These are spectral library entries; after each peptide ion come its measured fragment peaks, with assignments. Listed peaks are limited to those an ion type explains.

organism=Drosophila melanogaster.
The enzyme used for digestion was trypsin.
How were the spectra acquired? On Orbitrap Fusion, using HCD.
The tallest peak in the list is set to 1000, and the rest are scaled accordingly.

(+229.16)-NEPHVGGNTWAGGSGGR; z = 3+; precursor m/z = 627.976
(158.092, 68)[y1-NH3] (159.092, 74)[immonium W]
(175.119, 137)[y1] (207.124, 107)[internal PH-CO]
(215.114, 30)[y2-NH3] (230.170, 200)[tag ion]
(235.119, 148)[internal PH] (272.135, 60)[y3-NH3]
(289.161, 30)[y3] (316.218, 38)[a1]
(330.140, 35)[internal GGNT] (344.212, 240)[b1]
(354.187, 671)[b4++] (359.167, 34)[y4-NH3]
(376.193, 33)[y4] (403.721, 81)[b5++]
(416.188, 27)[y5-NH3] (432.232, 87)[b6++]
(433.215, 64)[y5] (445.260, 221)[a2]
(460.742, 65)[b7++] (473.212, 69)[y6-NH3]
(473.255, 1000)[b2] (490.236, 399)[y6]
(517.764, 126)[b8++] (544.247, 60)[y7-NH3]
(559.282, 110)[b9-H2O++] (561.273, 550)[y7]
(568.287, 51)[b9++] (570.308, 713)[b3]
(679.372, 171)[a4] (707.367, 391)[b4]
(730.325, 33)[y8-NH3] (747.353, 312)[y8]
(778.440, 40)[a5] (806.435, 58)[b5]
(848.400, 133)[y9] (962.442, 68)[y10]
(1019.464, 121)[y11] (1034.519, 26)[b8]
(1058.472, 49)[y12-H2O] (1059.460, 88)[y12-NH3]
(1076.485, 587)[y12] (1158.528, 33)[y13-NH3]
(1175.554, 203)[y13]
Confidence: 0.99